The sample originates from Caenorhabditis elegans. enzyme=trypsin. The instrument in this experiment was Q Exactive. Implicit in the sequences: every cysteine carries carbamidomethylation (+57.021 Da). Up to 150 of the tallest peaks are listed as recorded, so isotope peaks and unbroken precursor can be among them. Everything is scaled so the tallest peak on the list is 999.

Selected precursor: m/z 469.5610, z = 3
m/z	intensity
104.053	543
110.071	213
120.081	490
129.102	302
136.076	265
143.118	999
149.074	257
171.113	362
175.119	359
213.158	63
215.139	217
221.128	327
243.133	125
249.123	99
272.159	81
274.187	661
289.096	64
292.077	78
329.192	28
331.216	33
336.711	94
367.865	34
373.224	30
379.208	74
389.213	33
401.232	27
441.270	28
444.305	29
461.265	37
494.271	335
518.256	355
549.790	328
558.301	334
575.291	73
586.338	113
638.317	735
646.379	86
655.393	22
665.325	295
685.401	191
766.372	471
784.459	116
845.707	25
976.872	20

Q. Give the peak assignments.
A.
175.119	y1 +R
331.216	y2 +R
444.305	y3 +I
336.711	y5^2+ +VE
401.232	y6^2+ +E
494.271	y7^2+ +W
558.301	y8^2+ +Q
638.317	y9^2+ +C
292.077	b2 +MC
655.393	y5-17
549.790	y8-17^2+
104.053	imm. M

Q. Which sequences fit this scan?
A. MCQWEVEIRR
How sure: confident
Probable co-eluting peptide: GITFEDVR/2 at m/z 468.74, with b2 171.113, b3 272.159, y2 274.187, y3 389.213, y4 518.256, y5 665.325, y6 766.372